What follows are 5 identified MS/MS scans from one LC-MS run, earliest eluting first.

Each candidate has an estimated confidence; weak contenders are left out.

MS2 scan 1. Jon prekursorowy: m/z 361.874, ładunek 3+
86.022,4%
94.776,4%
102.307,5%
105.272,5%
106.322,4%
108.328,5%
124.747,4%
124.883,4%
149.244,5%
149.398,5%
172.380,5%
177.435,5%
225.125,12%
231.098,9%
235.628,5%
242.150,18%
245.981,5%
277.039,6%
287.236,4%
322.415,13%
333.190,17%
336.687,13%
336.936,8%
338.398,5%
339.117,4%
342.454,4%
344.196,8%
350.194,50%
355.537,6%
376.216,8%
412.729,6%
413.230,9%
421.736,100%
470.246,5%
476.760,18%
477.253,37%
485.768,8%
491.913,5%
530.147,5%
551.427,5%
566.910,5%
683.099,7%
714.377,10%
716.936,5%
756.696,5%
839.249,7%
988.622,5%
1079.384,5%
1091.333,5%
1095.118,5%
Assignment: LQKPFHASR
Match probability: 95%
Formula: C49H78N16O12
Precursor neutral mass: 1082.600 Da
Residues whose order the peaks leave open: P4-F5, A7-R9
Annotated peaks:
86.022,4% unknown
94.776,4% unknown
102.307,5% unknown
105.272,5% unknown
106.322,4% unknown
108.328,5% unknown
124.747,4% unknown
124.883,4% unknown
149.244,5% unknown
149.398,5% unknown
172.380,5% unknown
177.435,5% unknown
225.125,12% b2-NH3
231.098,9% unknown
235.628,5% y4^2+
242.150,18% b2
245.981,5% unknown
277.039,6% unknown
287.236,4% unknown
322.415,13% unknown
333.190,17% y3
336.687,13% unknown
336.936,8% unknown
338.398,5% unknown
339.117,4% unknown
342.454,4% unknown
344.196,8% unknown
350.194,50% unknown
355.537,6% unknown
376.216,8% b6^2+
412.729,6% y7-H2O^2+
413.230,9% y7-NH3^2+
421.736,100% y7^2+
470.246,5% y4
476.760,18% y8-H2O^2+
477.253,37% y8-NH3^2+
485.768,8% y8^2+
491.913,5% unknown
530.147,5% unknown
551.427,5% unknown
566.910,5% unknown
683.099,7% unknown
714.377,10% y6
716.936,5% unknown
756.696,5% unknown
839.249,7% unknown
988.622,5% unknown
1079.384,5% unknown
1091.333,5% unknown
1095.118,5% unknown

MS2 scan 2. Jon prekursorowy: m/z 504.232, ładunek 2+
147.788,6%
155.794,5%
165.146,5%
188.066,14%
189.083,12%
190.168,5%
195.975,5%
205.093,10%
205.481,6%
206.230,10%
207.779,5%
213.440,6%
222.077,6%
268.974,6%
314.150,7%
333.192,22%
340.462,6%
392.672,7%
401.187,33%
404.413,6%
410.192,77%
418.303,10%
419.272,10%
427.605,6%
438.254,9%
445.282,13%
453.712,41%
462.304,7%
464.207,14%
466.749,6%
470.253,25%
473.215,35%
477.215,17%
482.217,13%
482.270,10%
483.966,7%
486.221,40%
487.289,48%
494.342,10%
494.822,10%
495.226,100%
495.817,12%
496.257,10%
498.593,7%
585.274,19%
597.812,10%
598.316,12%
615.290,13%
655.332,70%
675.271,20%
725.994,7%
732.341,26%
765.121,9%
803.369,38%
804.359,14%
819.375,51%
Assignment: TSSFDHKW
Match probability: 99%
Formula: C46H62N12O14
Precursor neutral mass: 1006.449 Da
Residues whose order the peaks leave open: none
Annotated peaks:
147.788,6% unknown
155.794,5% unknown
165.146,5% unknown
188.066,14% unknown
189.083,12% unknown
190.168,5% unknown
195.975,5% unknown
205.093,10% y1
205.481,6% unknown
206.230,10% unknown
207.779,5% unknown
213.440,6% unknown
222.077,6% unknown
268.974,6% unknown
314.150,7% unknown
333.192,22% y2
340.462,6% unknown
392.672,7% unknown
401.187,33% y6-H2O^2+
404.413,6% unknown
410.192,77% y6^2+
418.303,10% unknown
419.272,10% unknown
427.605,6% unknown
438.254,9% unknown
445.282,13% unknown
453.712,41% y7^2+
462.304,7% unknown
464.207,14% unknown
466.749,6% unknown
470.253,25% y3
473.215,35% unknown
477.215,17% unknown
482.217,13% unknown
482.270,10% unknown
483.966,7% unknown
486.221,40% unknown
487.289,48% unknown
494.342,10% unknown
494.822,10% unknown
495.226,100% precursor-H2O^2+
495.817,12% unknown
496.257,10% unknown
498.593,7% unknown
585.274,19% y4
597.812,10% unknown
598.316,12% unknown
615.290,13% unknown
655.332,70% unknown
675.271,20% b6
725.994,7% unknown
732.341,26% y5
765.121,9% unknown
803.369,38% b7
804.359,14% unknown
819.375,51% y6

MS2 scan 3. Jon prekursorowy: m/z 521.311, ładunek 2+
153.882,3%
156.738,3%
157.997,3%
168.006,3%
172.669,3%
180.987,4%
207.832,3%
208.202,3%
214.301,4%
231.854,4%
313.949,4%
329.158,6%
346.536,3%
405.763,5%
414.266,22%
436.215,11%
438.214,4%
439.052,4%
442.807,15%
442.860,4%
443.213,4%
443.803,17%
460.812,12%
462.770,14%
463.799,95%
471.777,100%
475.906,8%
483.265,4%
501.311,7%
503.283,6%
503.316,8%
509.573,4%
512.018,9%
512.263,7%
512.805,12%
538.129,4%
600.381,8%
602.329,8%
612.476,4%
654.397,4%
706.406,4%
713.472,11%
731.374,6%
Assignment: DGRLVINRV
Match probability: 98%
Formula: C44H80N16O13
Precursor neutral mass: 1040.607 Da
Residues whose order the peaks leave open: G2-R3, N7-R8
Annotated peaks:
153.882,3% unknown
156.738,3% unknown
157.997,3% unknown
168.006,3% unknown
172.669,3% unknown
180.987,4% unknown
207.832,3% unknown
208.202,3% unknown
214.301,4% unknown
231.854,4% unknown
313.949,4% unknown
329.158,6% b3
346.536,3% unknown
405.763,5% unknown
414.266,22% unknown
436.215,11% unknown
438.214,4% unknown
439.052,4% unknown
442.807,15% unknown
442.860,4% unknown
443.213,4% unknown
443.803,17% unknown
460.812,12% unknown
462.770,14% b8^2+
463.799,95% y8^2+
471.777,100% unknown
475.906,8% unknown
483.265,4% unknown
501.311,7% y4
503.283,6% unknown
503.316,8% unknown
509.573,4% unknown
512.018,9% unknown
512.263,7% unknown
512.805,12% precursor-NH3^2+
538.129,4% unknown
600.381,8% y5
602.329,8% unknown
612.476,4% unknown
654.397,4% b6
706.406,4% unknown
713.472,11% y6
731.374,6% unknown

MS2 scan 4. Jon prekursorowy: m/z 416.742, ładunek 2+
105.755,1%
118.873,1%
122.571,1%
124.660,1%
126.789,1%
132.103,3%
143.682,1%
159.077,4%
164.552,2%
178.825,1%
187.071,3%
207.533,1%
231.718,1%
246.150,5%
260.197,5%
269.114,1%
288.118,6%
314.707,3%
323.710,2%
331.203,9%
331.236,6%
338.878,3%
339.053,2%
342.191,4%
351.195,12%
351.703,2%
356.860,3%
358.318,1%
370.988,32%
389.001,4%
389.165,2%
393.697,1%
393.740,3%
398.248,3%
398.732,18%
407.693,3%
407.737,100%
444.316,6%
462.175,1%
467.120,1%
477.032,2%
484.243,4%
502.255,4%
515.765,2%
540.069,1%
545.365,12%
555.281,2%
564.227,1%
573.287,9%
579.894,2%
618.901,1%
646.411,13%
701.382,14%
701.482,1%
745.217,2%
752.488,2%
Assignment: DATTIAKI
Match probability: 99%
Formula: C36H65N9O13
Precursor neutral mass: 831.469 Da
Residues whose order the peaks leave open: D1-A2
Annotated peaks:
105.755,1% unknown
118.873,1% unknown
122.571,1% unknown
124.660,1% unknown
126.789,1% unknown
132.103,3% y1
143.682,1% unknown
159.077,4% a2
164.552,2% unknown
178.825,1% unknown
187.071,3% b2
207.533,1% unknown
231.718,1% unknown
246.150,5% unknown
260.197,5% y2
269.114,1% unknown
288.118,6% b3
314.707,3% y6-H2O^2+
323.710,2% y6^2+
331.203,9% unknown
331.236,6% y3
338.878,3% unknown
339.053,2% unknown
342.191,4% b7-H2O^2+
351.195,12% b7^2+
351.703,2% unknown
356.860,3% unknown
358.318,1% unknown
370.988,32% unknown
389.001,4% unknown
389.165,2% b4
393.697,1% unknown
393.740,3% unknown
398.248,3% unknown
398.732,18% unknown
407.693,3% unknown
407.737,100% precursor-H2O^2+
444.316,6% y4
462.175,1% unknown
467.120,1% unknown
477.032,2% unknown
484.243,4% b5-H2O
502.255,4% b5
515.765,2% unknown
540.069,1% unknown
545.365,12% y5
555.281,2% b6-H2O
564.227,1% unknown
573.287,9% b6
579.894,2% unknown
618.901,1% unknown
646.411,13% y6
701.382,14% b7
701.482,1% unknown
745.217,2% unknown
752.488,2% unknown

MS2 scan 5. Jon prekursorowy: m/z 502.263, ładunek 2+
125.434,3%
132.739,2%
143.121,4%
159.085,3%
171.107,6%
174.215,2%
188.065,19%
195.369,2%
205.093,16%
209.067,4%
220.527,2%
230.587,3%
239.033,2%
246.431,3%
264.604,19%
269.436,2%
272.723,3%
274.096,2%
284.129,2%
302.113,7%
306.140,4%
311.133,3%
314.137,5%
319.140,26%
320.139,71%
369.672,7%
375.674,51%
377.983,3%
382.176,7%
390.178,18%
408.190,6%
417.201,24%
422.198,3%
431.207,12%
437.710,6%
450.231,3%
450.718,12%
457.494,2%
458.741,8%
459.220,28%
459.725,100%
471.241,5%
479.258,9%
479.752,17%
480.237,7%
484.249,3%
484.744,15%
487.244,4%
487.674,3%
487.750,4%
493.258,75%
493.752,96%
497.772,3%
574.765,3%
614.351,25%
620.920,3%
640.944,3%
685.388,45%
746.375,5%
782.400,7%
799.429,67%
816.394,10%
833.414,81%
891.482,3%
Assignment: AVSKDIANW
Match probability: 99%
Formula: C45H70N12O14
Precursor neutral mass: 1002.511 Da
Residues whose order the peaks leave open: A1-V2, S3-I6
Annotated peaks:
125.434,3% unknown
132.739,2% unknown
143.121,4% unknown
159.085,3% unknown
171.107,6% unknown
174.215,2% unknown
188.065,19% unknown
195.369,2% unknown
205.093,16% unknown
209.067,4% unknown
220.527,2% unknown
230.587,3% unknown
239.033,2% unknown
246.431,3% unknown
264.604,19% unknown
269.436,2% unknown
272.723,3% unknown
274.096,2% unknown
284.129,2% unknown
302.113,7% y2-NH3
306.140,4% unknown
311.133,3% unknown
314.137,5% unknown
319.140,26% y2
320.139,71% unknown
369.672,7% unknown
375.674,51% unknown
377.983,3% unknown
382.176,7% unknown
390.178,18% y3
408.190,6% unknown
417.201,24% unknown
422.198,3% unknown
431.207,12% unknown
437.710,6% unknown
450.231,3% unknown
450.718,12% unknown
457.494,2% unknown
458.741,8% unknown
459.220,28% unknown
459.725,100% unknown
471.241,5% unknown
479.258,9% unknown
479.752,17% unknown
480.237,7% unknown
484.249,3% unknown
484.744,15% unknown
487.244,4% unknown
487.674,3% unknown
487.750,4% unknown
493.258,75% precursor-H2O^2+
493.752,96% precursor-NH3^2+
497.772,3% unknown
574.765,3% unknown
614.351,25% b6
620.920,3% unknown
640.944,3% unknown
685.388,45% b7
746.375,5% unknown
782.400,7% b8-NH3
799.429,67% b8
816.394,10% y7-NH3
833.414,81% y7
891.482,3% unknown

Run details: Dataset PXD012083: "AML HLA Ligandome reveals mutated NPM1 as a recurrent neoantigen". The sample was sourced from Homo sapiens. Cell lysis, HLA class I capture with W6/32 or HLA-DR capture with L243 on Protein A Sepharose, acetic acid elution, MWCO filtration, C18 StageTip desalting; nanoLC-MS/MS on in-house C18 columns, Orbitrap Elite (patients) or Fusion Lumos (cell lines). Sample details: material: peripheral blood mononuclear cells; clinical group: acute myeloid leukemia; extract: HLA-bound peptides (immunoprecipitation). These are peptides measured without any protease digest. The data were collected using CID fragmentation.